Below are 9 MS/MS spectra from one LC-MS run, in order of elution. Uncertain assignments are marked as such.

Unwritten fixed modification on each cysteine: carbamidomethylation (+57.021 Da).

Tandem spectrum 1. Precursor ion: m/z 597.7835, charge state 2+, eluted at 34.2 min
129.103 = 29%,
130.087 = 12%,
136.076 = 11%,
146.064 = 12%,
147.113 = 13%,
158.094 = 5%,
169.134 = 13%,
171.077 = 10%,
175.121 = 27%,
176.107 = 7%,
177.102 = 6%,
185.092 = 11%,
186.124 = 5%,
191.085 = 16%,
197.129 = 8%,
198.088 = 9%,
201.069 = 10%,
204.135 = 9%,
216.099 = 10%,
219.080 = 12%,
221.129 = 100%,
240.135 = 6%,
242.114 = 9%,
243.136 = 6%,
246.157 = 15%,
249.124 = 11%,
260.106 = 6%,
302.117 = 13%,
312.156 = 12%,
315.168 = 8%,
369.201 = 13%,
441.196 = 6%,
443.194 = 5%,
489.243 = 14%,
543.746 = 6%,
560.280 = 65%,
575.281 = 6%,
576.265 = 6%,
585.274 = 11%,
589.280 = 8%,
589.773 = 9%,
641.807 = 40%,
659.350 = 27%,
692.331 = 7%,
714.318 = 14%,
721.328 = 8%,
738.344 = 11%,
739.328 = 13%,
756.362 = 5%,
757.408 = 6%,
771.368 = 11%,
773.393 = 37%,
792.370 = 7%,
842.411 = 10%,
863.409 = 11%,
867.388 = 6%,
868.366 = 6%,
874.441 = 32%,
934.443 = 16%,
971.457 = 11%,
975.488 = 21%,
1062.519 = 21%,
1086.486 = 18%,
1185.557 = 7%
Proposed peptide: MSTTNVANEAR with an M+1 precursor
Est. probability: 0.99
Modified residues: none
Assigned peaks:
mz,ion
175.121,y1
246.157,y2
489.243,y4
560.280,y5
659.350,y6
773.393,y7
874.441,y8
975.488,y9
1062.519,y10
219.080,b2
158.094,y1-NH3
756.362,y7-NH3
201.069,b2-H2O
302.117,b3-H2O
191.085,a2
315.168,int. TNV

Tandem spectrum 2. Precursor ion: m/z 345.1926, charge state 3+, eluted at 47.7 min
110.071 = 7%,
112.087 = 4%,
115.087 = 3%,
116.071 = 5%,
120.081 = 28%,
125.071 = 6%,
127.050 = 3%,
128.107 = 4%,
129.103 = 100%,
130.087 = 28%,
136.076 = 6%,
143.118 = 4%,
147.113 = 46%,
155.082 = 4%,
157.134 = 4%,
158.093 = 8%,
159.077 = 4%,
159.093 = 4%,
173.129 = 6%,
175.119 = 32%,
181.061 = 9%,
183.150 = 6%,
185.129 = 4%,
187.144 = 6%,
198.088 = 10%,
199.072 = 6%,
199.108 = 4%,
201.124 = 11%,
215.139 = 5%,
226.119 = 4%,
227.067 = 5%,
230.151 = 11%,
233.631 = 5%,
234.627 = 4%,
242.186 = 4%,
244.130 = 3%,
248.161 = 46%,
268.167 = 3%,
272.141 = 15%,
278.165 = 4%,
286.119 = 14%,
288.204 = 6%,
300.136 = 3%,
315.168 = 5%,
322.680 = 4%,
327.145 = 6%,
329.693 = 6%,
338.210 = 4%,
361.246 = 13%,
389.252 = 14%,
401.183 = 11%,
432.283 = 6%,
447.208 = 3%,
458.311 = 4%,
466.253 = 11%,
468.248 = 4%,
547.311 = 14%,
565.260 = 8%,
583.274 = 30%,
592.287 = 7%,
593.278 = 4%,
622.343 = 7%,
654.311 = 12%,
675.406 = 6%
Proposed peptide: EDLKDALTK with an M+1 precursor
Est. probability: 0.99
Modified residues: none
Assigned peaks:
mz,ion
147.113,y1
248.161,y2
361.246,y3
432.283,y4
547.311,y5
675.406,y6
338.210,y6 2+
129.103,y1-H2O
130.087,y1-NH3
230.151,y2-H2O
116.071,y2-NH3 2+
329.693,y6-NH3 2+
227.067,b2-H2O
468.248,b4-H2O
234.627,b4-H2O 2+
583.274,b5-H2O
654.311,b6-H2O
315.168,int. KDA

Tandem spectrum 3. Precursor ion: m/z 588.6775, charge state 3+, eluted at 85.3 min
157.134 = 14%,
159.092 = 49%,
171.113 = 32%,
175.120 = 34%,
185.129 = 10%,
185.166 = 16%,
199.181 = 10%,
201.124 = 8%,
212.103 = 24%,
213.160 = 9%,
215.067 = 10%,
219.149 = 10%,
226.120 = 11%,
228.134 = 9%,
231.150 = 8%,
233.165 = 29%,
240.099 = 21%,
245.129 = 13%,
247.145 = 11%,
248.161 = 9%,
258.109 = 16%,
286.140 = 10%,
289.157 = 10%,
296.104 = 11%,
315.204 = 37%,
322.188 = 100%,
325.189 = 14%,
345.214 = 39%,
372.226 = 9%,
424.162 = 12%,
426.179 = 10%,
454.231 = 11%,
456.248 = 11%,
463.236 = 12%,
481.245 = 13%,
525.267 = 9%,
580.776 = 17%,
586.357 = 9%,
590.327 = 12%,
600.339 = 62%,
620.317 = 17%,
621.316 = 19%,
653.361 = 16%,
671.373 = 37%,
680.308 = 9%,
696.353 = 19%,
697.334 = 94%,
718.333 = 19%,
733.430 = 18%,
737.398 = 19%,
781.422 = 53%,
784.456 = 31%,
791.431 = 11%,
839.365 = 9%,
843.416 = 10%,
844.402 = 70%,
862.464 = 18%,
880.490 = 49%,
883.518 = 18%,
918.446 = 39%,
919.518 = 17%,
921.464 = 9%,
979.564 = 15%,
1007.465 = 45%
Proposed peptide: KPQDALAGVVLAPNLEK with an M+1 precursor
Est. probability: 0.90
Modified residues: none
Assigned peaks:
mz,ion
600.339,y5
671.373,y6
784.456,y7
883.518,y8
653.361,b6
781.422,b8
880.490,b9
979.564,b10
226.120,b4-H2O 2+
228.134,int. AGV
325.189,int. PNL
454.231,int. PNLE
525.267,int. PQDAL

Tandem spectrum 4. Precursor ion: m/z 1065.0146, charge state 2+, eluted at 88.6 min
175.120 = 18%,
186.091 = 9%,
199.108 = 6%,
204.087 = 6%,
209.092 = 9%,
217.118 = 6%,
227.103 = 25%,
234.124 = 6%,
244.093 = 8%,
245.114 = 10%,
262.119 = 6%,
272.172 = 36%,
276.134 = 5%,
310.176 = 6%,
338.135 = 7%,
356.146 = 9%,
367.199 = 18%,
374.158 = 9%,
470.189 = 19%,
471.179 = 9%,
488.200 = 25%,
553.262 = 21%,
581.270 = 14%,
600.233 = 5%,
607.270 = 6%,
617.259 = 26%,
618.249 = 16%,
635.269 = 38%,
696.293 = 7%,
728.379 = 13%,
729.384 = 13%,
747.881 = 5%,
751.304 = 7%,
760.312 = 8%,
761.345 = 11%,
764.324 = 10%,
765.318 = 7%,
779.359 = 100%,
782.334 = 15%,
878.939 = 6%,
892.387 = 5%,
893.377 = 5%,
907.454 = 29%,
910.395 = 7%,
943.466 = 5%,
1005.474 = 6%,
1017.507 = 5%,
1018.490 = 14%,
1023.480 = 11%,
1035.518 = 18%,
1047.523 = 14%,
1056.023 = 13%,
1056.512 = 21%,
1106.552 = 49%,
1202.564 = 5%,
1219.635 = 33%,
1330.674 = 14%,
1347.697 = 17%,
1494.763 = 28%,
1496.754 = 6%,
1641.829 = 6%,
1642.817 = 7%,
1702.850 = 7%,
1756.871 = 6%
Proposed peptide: [+42.0106]-TTENFFQLAQKPEGEGYK
Est. probability: 0.65
Assigned peaks:
mz,ion
310.176,y2
367.199,y3
553.262,y5
779.359,y7
907.454,y8
1035.518,y9
1106.552,y10
1219.635,y11
1347.697,y12
1494.763,y13
747.881,y13 2+
1641.829,y14
245.114,b2
374.158,b3
488.200,b4
635.269,b5
782.334,b6
910.395,b7
1023.480,b8
761.345,y7-H2O
1017.507,y9-H2O
1018.490,y9-NH3
1330.674,y12-NH3
227.103,b2-H2O
356.146,b3-H2O
470.189,b4-H2O
617.259,b5-H2O
764.324,b6-H2O
765.318,b6-NH3
892.387,b7-H2O
893.377,b7-NH3
1005.474,b8-H2O
217.118,a2
607.270,a5
1056.512,p-NH3 2+
234.124,int. NF-CO
244.093,int. EN
262.119,int. NF
276.134,int. FQ

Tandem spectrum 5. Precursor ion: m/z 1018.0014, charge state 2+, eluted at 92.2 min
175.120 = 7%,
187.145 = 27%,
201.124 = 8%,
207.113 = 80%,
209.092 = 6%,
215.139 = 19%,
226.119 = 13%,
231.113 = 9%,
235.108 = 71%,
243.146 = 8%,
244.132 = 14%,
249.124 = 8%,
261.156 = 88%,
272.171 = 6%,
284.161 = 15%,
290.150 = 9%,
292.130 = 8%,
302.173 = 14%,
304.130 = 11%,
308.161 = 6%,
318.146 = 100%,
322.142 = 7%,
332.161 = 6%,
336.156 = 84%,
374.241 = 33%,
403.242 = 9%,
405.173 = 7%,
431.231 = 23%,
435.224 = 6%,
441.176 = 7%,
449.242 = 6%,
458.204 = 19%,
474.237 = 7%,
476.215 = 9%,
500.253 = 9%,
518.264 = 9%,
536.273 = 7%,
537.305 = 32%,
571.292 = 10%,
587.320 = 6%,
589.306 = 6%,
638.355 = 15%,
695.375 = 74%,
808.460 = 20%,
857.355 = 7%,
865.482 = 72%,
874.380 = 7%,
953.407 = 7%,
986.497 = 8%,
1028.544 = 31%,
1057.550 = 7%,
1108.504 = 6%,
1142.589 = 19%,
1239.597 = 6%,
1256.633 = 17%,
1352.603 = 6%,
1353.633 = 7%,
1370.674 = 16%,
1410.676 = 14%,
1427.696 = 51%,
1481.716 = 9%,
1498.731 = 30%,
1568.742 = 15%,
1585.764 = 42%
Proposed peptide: SFTLSAGNNNYGLGTYINK with an M+1 precursor
Est. probability: 0.99
Modified residues: none
Assigned peaks:
mz,ion
261.156,y2
374.241,y3
537.305,y4
638.355,y5
695.375,y6
808.460,y7
865.482,y8
1028.544,y9
1142.589,y10
1256.633,y11
1370.674,y12
1427.696,y13
1498.731,y14
1585.764,y15
235.108,b2
336.156,b3
449.242,b4
536.273,b5
243.146,y2-H2O
244.132,y2-NH3
1239.597,y11-NH3
1410.676,y13-NH3
1481.716,y14-NH3
1568.742,y15-NH3
318.146,b3-H2O
431.231,b4-H2O
518.264,b5-H2O
207.113,a2
308.161,a3
187.145,int. TL-CO
201.124,int. LS
215.139,int. TL
231.113,int. FT-H2O
249.124,int. FT
284.161,int. TLS-H2O
302.173,int. TLS
304.130,int. GTY-H2O
322.142,int. GTY
435.224,int. LGTY

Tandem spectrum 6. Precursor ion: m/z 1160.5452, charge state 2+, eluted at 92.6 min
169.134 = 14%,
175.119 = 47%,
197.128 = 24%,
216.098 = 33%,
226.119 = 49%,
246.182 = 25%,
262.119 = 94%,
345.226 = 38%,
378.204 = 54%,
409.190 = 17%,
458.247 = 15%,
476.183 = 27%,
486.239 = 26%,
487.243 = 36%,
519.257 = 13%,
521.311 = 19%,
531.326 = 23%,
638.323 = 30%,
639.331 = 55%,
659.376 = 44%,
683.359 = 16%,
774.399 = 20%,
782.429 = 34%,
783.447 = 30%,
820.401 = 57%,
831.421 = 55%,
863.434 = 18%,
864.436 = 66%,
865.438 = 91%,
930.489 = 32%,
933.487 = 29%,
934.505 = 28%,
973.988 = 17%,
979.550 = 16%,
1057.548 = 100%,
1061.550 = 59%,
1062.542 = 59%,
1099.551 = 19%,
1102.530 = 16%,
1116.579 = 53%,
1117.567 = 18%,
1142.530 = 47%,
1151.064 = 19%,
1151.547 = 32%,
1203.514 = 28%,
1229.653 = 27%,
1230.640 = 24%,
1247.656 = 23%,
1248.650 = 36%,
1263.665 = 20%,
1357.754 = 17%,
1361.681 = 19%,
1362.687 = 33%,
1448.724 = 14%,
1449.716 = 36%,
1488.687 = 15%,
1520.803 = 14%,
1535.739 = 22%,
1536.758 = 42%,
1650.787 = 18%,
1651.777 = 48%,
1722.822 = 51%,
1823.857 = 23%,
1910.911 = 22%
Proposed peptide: FNFSTADSSNSVQICESVGLR with an M+2 precursor
Est. probability: 0.60
Lower-ranked matches: FNFSTADSSN[+0.9840]SVQICESVGLR with an M+1 precursor (0.35)
Assigned peaks for the first candidate:
mz,ion
175.119,y1
345.226,y3
531.326,y5
820.401,y7
933.487,y8
1061.550,y9
1247.656,y11
1361.681,y12
1448.724,y13
1535.739,y14
1650.787,y15
262.119,b2
409.190,b3
1229.653,y11-H2O
476.183,int. CESV
1248.650,y11 13C
1362.687,y12 13C
1449.716,y13 13C
1651.777,y15 13C

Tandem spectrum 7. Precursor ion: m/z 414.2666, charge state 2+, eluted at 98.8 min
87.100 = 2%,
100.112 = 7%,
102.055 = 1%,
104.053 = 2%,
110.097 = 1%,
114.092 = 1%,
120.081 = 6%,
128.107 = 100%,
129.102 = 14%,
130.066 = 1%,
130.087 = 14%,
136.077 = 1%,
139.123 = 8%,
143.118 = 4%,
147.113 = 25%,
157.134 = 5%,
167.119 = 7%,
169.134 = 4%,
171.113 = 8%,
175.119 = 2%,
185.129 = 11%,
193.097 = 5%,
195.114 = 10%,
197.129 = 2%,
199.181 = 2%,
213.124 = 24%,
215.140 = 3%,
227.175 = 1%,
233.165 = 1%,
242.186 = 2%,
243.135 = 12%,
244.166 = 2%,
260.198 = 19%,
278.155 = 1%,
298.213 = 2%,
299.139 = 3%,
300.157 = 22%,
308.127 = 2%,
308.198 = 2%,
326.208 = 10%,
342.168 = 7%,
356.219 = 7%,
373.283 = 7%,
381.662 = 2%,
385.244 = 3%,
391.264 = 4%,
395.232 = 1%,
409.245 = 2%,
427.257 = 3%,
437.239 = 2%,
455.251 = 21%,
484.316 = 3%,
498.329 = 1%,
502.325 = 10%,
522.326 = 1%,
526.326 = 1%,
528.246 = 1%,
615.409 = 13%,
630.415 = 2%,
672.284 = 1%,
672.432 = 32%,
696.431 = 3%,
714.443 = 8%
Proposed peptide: [+42.0106]-IGLEIIK
Est. probability: 0.75
Assigned peaks:
mz,ion
147.113,y1
260.198,y2
373.283,y3
502.325,y4
615.409,y5
672.432,y6
213.124,b2
326.208,b3
455.251,b4
129.102,y1-H2O
130.087,y1-NH3
242.186,y2-H2O
484.316,y4-H2O
195.114,b2-H2O
308.198,b3-H2O
437.239,b4-H2O
128.107,a1
185.129,a2
298.213,a3
427.257,a4
143.118,int. GL-CO
171.113,int. GL
199.181,int. II-CO
215.140,int. LE-CO
227.175,int. II
243.135,int. LE
300.157,int. GLE
356.219,int. LEI
102.055,immonium E

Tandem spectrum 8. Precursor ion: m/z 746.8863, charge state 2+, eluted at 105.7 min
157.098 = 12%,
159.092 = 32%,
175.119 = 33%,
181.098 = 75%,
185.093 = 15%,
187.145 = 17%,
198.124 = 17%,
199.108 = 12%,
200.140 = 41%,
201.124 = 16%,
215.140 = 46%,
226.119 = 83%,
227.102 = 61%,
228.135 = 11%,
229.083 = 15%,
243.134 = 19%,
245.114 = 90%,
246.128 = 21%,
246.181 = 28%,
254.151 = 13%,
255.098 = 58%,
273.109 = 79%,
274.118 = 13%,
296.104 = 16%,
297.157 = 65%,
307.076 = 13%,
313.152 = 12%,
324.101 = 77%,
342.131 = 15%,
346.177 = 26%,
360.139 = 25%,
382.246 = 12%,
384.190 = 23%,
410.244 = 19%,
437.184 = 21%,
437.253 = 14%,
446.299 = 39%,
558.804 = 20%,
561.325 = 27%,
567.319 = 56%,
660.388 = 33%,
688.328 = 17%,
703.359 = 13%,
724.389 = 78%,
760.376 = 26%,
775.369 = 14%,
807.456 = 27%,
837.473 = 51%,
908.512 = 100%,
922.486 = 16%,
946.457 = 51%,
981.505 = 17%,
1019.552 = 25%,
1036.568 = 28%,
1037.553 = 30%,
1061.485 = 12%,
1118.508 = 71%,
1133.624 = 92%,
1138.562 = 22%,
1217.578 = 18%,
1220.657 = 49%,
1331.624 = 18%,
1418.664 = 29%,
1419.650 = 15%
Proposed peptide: [+42.0106]-TESPQAIYDSLVK
Est. probability: 0.75
Assigned peaks:
mz,ion
246.181,y2
446.299,y4
561.325,y5
724.389,y6
837.473,y7
908.512,y8
1036.568,y9
1133.624,y10
567.319,y10 2+
1220.657,y11
273.109,b2
360.139,b3
1019.552,y9-NH3
558.804,y10-NH3 2+
255.098,b2-H2O
342.131,b3-H2O
245.114,a2
157.098,int. SP-CO
185.093,int. SP
198.124,int. PQ-CO
201.124,int. SL
226.119,int. PQ
297.157,int. PQA
313.152,int. SPQ
384.190,int. SPQA
410.244,int. PQAI
688.328,int. PQAIYD

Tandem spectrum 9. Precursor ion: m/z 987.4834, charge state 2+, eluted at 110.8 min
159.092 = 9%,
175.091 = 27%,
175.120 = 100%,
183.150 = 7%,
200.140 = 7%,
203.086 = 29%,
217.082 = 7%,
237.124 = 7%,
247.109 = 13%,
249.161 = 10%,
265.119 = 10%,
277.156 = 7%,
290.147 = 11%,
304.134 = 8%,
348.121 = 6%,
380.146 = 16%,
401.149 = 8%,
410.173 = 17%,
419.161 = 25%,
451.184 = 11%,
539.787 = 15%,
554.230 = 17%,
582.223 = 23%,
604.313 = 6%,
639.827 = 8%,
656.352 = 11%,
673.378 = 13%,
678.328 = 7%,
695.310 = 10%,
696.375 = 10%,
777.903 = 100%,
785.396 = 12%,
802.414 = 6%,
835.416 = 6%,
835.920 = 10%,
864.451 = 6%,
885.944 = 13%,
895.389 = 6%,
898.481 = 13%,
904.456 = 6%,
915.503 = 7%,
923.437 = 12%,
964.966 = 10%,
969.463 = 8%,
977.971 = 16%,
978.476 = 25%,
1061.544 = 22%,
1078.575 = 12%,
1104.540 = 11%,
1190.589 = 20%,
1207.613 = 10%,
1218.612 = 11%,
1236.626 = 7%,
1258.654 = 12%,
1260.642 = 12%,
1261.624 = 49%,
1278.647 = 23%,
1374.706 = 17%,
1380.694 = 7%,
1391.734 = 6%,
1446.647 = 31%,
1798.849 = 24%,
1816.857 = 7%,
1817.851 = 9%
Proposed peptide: AMTDYIAEYLENIRDR with an M+1 precursor
Est. probability: 0.99
Modified residues: none
Assigned peaks:
mz,ion
175.120,y1
290.147,y2
673.378,y5
802.414,y6
915.503,y7
1078.575,y8
539.787,y8 2+
1207.613,y9
604.313,y9 2+
1278.647,y10
639.827,y10 2+
1391.734,y11
696.375,y11 2+
777.903,y12 2+
835.416,y13 2+
885.944,y14 2+
203.086,b2
304.134,b3
419.161,b4
582.223,b5
695.310,b6
895.389,b8
1798.849,b15
656.352,y5-NH3
785.396,y6-NH3
898.481,y7-NH3
1061.544,y8-NH3
1190.589,y9-NH3
1260.642,y10-H2O
1261.624,y10-NH3
1374.706,y11-NH3
401.149,b4-H2O
175.091,a2
554.230,a5
977.971,p-H2O 2+
978.476,p-NH3 2+
217.082,int. TD
249.161,int. YI-CO
277.156,int. YI
348.121,int. MTD
380.146,int. TDY
835.920,y13 2+ 13C

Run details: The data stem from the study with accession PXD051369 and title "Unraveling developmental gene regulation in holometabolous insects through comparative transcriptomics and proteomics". Organism(s): Bombyx mori. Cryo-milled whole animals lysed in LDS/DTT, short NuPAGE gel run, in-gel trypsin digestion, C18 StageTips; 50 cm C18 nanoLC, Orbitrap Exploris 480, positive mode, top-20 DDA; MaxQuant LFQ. Recorded for this sample: material: whole animal; time: pupa, day 3 post-pupation; stage: pupa. enzyme=trypsin. Data were collected with HCD fragmentation on Orbitrap Exploris 480.